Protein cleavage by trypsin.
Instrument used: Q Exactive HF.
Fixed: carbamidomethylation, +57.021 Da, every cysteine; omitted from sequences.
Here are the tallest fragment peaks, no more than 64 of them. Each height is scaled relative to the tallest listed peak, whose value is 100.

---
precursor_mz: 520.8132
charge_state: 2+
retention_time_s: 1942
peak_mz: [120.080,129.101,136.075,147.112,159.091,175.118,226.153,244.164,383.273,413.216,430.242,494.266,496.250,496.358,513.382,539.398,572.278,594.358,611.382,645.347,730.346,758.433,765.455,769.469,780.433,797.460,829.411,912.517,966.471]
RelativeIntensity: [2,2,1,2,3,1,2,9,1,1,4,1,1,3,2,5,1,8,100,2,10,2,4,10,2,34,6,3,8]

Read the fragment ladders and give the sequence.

The precursor is at m/z 520.8132, its charge is 2+, and its neutral mass is 1039.612 Da.

y series, read from the C-terminus, starting from water plus a proton (19.018):
y1 147.112: +128.094 = K
y2 244.164: +97.052 = P
y3 430.242: +186.078 = W
Last y ion to MH+: 610.38 = a gap that this step does not resolve

The b series goes from the N-terminus, and its starting value is a proton (1.007):
b? 383.273: +382.266 = a gap that this step does not resolve
b? 496.358: +113.085 = L/I
b? 611.382: +115.024 = D
b? 797.460: +186.078 = W
Subtracting water and the last b ion from MH+: 225.15 = possibly K + P (order not shown)

That gives [382.266]LDWPK; these steps do not settle the rest. L stands for leucine or isoleucine, which have the same mass.

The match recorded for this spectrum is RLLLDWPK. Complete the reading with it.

The gap of 382.266 is RLL, calculated 382.269.
Whole peptide: calculated 1039.618 Da, measured 1039.612.

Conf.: 0.99
Fragment annotation:
- y1-18, 129.101
- y1, 147.112
- imm W, 159.091
- y2-18, 226.153
- y2, 244.164
- b3, 383.273
- y3-17, 413.216
- y3, 430.242
- b4, 496.358
- b5-17, 594.358
- b5, 611.382
- a6, 769.469
- b6-17, 780.433
- b6, 797.460
Likely also present: TPNPWHVSFSYAR, 3+, precursor 521.25. Ions: y1 175.118, y4 496.250, y6 730.346, y7 829.411, y8 966.471